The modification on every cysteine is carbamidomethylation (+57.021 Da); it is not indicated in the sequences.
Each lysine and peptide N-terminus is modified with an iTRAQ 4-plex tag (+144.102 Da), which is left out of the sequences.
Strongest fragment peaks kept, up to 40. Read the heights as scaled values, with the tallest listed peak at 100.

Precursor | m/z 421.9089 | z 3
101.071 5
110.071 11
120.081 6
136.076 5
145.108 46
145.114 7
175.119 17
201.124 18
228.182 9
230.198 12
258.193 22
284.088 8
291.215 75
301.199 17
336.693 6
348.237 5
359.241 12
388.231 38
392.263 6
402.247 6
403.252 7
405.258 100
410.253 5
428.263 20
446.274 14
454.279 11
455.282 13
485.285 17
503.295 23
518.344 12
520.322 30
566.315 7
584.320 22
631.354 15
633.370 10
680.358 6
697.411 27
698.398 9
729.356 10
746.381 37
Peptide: LTSGQDINK
Certainty: confident, 99%
Calculated mass: 1262.7074 Da
Precursor mass error: -2.0 ppm
Intensity explained: 64%
Backbone bonds with an ion: 8 of 8
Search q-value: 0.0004
Protein's organism: Mus musculus
Residues whose order the peaks leave open: none
What each peak is: y2 405.258, y1 291.215, whole tag 145.108, y2-NH3 388.231, b6 746.381, b4 503.295, b1 258.193, b3-H2O 428.263, b4-H2O 485.285, b5 631.354, b3 446.274, a1 230.198, y3 518.344, b2 359.241, y4 633.370, b6-NH3 729.356, immonium Q 101.071

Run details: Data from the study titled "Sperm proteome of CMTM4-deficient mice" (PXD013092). The sample is from Mus musculus. Peptides were generated by digestion with trypsin. Mass spectrometer used: Q Exactive.